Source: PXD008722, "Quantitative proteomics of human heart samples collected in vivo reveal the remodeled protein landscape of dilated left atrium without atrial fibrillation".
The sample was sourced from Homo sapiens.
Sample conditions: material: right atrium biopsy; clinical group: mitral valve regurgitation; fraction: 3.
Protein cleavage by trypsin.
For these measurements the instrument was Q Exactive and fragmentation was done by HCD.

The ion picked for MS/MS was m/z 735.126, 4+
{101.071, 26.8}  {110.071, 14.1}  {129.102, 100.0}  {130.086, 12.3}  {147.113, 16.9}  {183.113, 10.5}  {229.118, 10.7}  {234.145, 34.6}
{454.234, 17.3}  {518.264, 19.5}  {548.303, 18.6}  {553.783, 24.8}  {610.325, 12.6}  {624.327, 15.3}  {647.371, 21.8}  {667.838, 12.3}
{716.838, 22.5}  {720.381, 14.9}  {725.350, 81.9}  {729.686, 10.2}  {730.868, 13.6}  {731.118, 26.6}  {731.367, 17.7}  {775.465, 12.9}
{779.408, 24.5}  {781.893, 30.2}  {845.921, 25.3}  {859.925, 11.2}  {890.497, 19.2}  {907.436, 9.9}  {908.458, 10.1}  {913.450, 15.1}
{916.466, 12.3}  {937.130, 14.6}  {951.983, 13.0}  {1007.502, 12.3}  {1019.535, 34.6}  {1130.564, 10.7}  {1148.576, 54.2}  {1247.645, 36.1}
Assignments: 101.071 immonium Q, 110.071 immonium H, 129.102 y1-H2O, 130.086 y1-NH3, 147.113 y1, 183.113 b2-NH3, 229.118 int LD, 234.145 y2, 454.234 b8++, 518.264 b9++, 548.303 y5, 553.783 b10++, 610.325 b11++, 624.327 y11++, 647.371 y6, 667.838 b12++, 716.838 b13-NH3++, 725.350 b13++, 730.868 parent-NH3++++, 731.118 parent-NH3++++ M+1, 731.367 parent-NH3++++ M+2, 775.465 y7, 779.408 b7, 781.893 b14++, 845.921 b15++, 859.925 y15++, 890.497 y8, 913.450 y24+++, 916.466 y16++, 937.130 y25+++, 951.983 y17++, 1007.502 y18-NH3++, 1019.535 y9, 1130.564 y10-H2O, 1148.576 y10, 1247.645 y11
Sequence: KALQ[+0.9840]EAHQQALDDLQVEEDKVNSLSK (confidence 80%); KALQEAHQ[+0.9840]QALDDLQVEEDKVNSLSK (confidence 10%)
Protein match: Myosin-6 (MYH6, P13533)
Residues: 999-1024
Taxon: Homo sapiens
Observed mass: 2936.475 Da